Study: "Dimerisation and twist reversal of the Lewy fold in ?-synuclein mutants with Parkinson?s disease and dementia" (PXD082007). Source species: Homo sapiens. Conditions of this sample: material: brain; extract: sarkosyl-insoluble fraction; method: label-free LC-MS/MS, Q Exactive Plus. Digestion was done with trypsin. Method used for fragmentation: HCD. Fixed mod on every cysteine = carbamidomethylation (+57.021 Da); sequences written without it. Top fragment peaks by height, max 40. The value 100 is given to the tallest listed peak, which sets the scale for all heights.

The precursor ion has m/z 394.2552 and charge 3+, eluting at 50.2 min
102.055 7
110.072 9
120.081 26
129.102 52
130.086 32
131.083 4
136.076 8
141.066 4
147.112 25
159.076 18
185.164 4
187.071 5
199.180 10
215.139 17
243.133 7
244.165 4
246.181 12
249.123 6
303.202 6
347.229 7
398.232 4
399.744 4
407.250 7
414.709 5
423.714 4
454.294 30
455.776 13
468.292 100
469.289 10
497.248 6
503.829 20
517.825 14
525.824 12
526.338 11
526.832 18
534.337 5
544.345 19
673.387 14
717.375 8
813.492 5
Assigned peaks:
m/z 147.11: y(1) +K
m/z 246.18: y(2) +V
m/z 399.74: y(7)++
m/z 534.34: y(9)++ +LR
m/z 347.23: b(6)++
m/z 468.29: b(8)++ +LE
m/z 517.83: b(9)++ +V
m/z 129.10: y(1)-H2O
m/z 130.09: y(1)-NH3
m/z 525.82: y(9)-NH3++
m/z 199.18: a(2)
m/z 215.14: internal LE-CO
m/z 243.13: internal LE
m/z 102.06: imm. E
Rank 1: LLRPGRLEVK (99%)
PTMs: none
Elemental formula: C53H97N17O13
Monoisotopic mass: 1179.7452 Da
Precursor error: -1.2 ppm
Share of listed intensity explained: 53%
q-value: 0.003
Neutral mass: 1179.744 Da
Order taken from the database: L2-R3, P4-R6, L7-E8